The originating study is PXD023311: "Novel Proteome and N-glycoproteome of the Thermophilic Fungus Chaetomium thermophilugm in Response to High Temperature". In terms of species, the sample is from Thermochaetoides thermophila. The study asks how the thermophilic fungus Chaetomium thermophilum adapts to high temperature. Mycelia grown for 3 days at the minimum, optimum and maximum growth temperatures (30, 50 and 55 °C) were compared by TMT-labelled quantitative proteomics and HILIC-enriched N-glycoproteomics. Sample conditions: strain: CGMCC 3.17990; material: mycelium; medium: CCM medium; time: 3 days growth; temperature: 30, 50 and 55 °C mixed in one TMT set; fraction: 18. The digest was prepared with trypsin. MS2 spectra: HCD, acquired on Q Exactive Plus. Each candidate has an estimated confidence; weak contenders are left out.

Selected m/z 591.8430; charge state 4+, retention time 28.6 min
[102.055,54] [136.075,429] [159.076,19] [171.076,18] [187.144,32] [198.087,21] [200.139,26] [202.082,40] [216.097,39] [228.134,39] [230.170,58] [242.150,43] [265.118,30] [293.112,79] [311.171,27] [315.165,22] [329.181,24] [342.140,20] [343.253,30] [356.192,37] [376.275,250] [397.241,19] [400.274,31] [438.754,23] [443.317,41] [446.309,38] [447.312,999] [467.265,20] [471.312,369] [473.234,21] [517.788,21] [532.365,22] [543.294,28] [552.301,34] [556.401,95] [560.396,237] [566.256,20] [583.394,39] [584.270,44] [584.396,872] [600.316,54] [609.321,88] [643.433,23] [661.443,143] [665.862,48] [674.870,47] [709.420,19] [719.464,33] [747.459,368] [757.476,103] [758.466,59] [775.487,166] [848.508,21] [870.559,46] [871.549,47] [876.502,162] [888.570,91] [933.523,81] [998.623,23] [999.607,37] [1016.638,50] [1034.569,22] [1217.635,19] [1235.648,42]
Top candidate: [+229.1629]-IGAIYEGTSNIQLNTIAK[+229.1629]
Probability correct: 99%
Modified residues: a TMT 6/10/11-plex tag on the N-terminus and a TMT 6/10/11-plex tag on K18
Molecular formula: C100[13C]8H180N24[15N]2O32
Mass error: -1.6 ppm
Backbone bonds with an ion: 15 of 17
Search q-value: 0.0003
Protein: Short/branched chain specific acyl-CoA dehydrogenase, mitochondrial (CTHT_0037110, G0S7P9)
Position in protein: 411-428
Organism: Chaetomium thermophilum
Precursor neutral mass: 2363.343 Da
Residues the ladder does not order: S9-N10, I11-Q12
What each peak is: 376.28 = y1, 447.31 = y2, 560.40 = y3, 661.44 = y4, 775.49 = y5, 888.57 = y6, 343.25 = b1, 400.27 = b2, 471.31 = b3, 584.40 = b4, 747.46 = b5, 876.50 = b6, 933.52 = b7, 1034.57 = b8, 1235.65 = b10, 643.43 = y4-H2O, 757.48 = y5-H2O, 758.47 = y5-NH3, 870.56 = y6-H2O, 871.55 = y6-NH3, 998.62 = y7-H2O, 999.61 = y7-NH3, 1217.64 = b10-H2O, 443.32 = a3, 556.40 = a4, 719.46 = a5, 848.51 = a6, 159.08 = internal-GT, 198.09 = internal-NT-H2O, 200.14 = internal-NI-CO, 202.08 = internal-SN, 216.10 = internal-NT, 228.13 = internal-NI, 242.15 = internal-IQ, 265.12 = internal-YE-CO, 293.11 = internal-YE, 311.17 = internal-LNT-H2O, 315.17 = internal-SNI, 329.18 = internal-LNT, 356.19 = internal-NIQ, 102.06 = immonium E, 136.08 = immonium Y, 230.17 = intact tag